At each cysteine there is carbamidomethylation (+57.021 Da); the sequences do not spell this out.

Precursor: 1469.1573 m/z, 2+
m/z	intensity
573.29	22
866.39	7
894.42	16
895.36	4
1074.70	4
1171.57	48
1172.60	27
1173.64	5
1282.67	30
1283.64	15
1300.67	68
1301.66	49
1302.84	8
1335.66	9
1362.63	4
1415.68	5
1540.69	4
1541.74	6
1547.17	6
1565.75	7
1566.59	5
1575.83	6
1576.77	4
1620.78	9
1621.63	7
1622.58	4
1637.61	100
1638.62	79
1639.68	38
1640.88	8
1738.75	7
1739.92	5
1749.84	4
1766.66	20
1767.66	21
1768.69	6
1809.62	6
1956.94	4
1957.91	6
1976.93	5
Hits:
* MREYANESFAYCDEPIVSSDIIGDR [0.90]
Precursor mass error: +1.5 ppm
Share of listed intensity explained: 79%
Residues whose order the peaks leave open: M1-E7, F9-A10, V17-D20, I21-R25
What each peak is: [(573.29, "y5+"), (866.39, "a7+"), (894.42, "b7+"), (895.36, "b7+ isotope"), (1074.70, "y10+"), (1171.57, "y11+"), (1172.60, "y11+ isotope"), (1282.67, "y12-H2O+"), (1300.67, "y12+"), (1301.66, "y12+ isotope"), (1362.63, "b11+"), (1415.68, "y13+"), (1575.83, "y14+"), (1576.77, "y14+ isotope"), (1637.61, "b13+"), (1638.62, "b13+ isotope"), (1738.75, "y15+"), (1739.92, "y15+ isotope"), (1766.66, "b14+"), (1767.66, "b14+ isotope"), (1956.94, "y17+"), (1957.91, "y17+ isotope"), (1976.93, "b16+")]

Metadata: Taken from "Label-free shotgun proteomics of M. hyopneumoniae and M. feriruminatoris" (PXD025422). Organisms in this study: Mesomycoplasma hyopneumoniae 232 and Mycoplasma feriruminatoris. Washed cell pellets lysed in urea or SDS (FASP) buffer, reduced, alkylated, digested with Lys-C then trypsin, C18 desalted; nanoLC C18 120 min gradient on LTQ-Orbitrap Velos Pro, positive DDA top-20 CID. Experimental condition: strain: 232; material: cells; medium: Hayflick medium without glucose with 0.5% sodium pyruvate; time: 48 h growth. Cleavage enzyme: trypsin. Spectra were acquired by CID fragmentation; the instrument was LTQ Orbitrap Velos. Fragment tolerance: 0.5 m/z.